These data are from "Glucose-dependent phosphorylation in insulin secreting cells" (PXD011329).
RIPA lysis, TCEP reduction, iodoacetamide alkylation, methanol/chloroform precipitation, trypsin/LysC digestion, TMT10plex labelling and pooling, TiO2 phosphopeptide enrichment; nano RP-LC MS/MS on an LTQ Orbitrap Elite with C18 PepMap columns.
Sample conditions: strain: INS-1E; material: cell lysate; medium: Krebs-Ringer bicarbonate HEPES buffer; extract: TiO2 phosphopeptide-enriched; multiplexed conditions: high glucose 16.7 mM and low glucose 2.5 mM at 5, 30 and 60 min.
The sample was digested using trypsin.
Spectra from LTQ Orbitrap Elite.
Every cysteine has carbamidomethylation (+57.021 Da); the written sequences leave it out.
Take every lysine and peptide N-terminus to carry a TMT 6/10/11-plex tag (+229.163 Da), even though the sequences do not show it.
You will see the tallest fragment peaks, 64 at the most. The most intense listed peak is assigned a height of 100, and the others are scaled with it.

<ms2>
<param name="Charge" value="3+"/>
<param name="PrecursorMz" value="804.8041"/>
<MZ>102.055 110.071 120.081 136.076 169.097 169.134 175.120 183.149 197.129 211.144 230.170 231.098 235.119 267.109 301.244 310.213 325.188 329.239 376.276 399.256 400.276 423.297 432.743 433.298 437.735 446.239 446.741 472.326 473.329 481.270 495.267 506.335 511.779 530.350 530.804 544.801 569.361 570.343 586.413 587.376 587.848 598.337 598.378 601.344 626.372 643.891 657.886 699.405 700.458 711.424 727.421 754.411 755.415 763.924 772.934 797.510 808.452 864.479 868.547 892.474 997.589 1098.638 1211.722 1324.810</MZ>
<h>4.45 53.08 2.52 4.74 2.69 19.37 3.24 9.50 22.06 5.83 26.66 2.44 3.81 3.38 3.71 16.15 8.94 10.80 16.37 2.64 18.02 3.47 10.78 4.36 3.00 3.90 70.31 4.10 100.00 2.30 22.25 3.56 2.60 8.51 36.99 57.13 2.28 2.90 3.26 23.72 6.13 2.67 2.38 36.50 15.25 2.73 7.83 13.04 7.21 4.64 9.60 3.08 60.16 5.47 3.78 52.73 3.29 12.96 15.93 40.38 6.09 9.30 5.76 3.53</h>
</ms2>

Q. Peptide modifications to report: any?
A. Negative.

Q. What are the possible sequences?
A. VAPEEHPVLLTEAPLNPK
Estimated confidence: near certain, 99%

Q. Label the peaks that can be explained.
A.
376.276	y1
473.329	y2
587.376	y3
700.458	y4
797.510	y5
399.256	y5^2
868.547	y6
997.589	y7
1098.638	y8
1211.722	y9
1324.810	y10
329.239	b1
400.276	b2
626.372	b4
755.415	b5
892.474	b6
446.741	b6^2
495.267	b7^2
544.801	b8^2
601.344	b9^2
657.886	b10^2
772.934	b12^2
808.452	b13^2
569.361	y3-H2O
570.343	y3-NH3
437.735	b6-H2O^2
699.405	b11-H2O^2
763.924	b12-H2O^2
301.244	a1
598.378	a4
727.421	a5
864.479	a6
169.097	int AP
169.134	int PV-CO
183.149	int PL-CO
197.129	int PV
211.144	int PL
231.098	int TE
235.119	int HP
267.109	int EH
310.213	int PVL
325.188	int PLN
423.297	int PVLL
102.055	immonium E
110.071	immonium H
230.170	tag ion

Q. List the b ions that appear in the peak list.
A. b1, b2, b4, b5, b6, b7, b8, b9, b10, b12 and b13.

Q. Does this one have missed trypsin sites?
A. Count: 0.